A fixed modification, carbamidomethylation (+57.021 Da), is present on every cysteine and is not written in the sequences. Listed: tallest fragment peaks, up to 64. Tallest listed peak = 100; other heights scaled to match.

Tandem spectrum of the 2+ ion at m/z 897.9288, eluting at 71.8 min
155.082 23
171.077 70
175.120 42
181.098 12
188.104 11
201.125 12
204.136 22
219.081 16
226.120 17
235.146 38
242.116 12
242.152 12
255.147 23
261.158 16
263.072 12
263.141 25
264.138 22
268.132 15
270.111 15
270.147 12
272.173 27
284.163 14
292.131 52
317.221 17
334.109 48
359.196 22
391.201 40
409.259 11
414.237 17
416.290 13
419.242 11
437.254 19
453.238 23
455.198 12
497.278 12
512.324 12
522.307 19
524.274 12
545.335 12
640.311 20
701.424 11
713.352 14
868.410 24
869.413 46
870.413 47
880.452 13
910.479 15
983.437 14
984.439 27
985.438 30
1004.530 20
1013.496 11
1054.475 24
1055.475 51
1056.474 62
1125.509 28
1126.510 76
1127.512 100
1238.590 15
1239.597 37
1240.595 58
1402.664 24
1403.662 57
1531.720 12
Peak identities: y2 +GK 204.136; y3 +L 317.221; y4 +V 416.290; y5 +E 545.335; y7 +GV 701.424; y10 +TSD 1004.530; b2 +AM(+15.99) 219.081; b3 +N(+0.98) 334.109; b2-CH4SO 155.082; b3-CH4SO 270.111
Top candidate: AM(+15.99)N(+0.98)ASAN(+0.98)ITSDGVEVLGK - fairly confident, 90%
Chemical formula: C73H123N19O31S | Theoretical neutral mass: 1793.8353 Da | Precursor mass error: +4.3 ppm | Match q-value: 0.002 | Source protein: Collagen alpha-1(XIV) chain (COL14A1, Q05707) | Precursor neutral mass: 1793.843 Da | Residues whose order the peaks leave open: A1-M2, A4-I8, T9-D11, G12-V13, G17-K18

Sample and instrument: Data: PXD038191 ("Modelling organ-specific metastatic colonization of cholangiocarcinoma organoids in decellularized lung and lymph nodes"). Organism: Homo sapiens. Experimental condition: material: decellularized lung tissue. The proteins had been digested by trypsin. Instrument and fragmentation method: Orbitrap Fusion Lumos, HCD.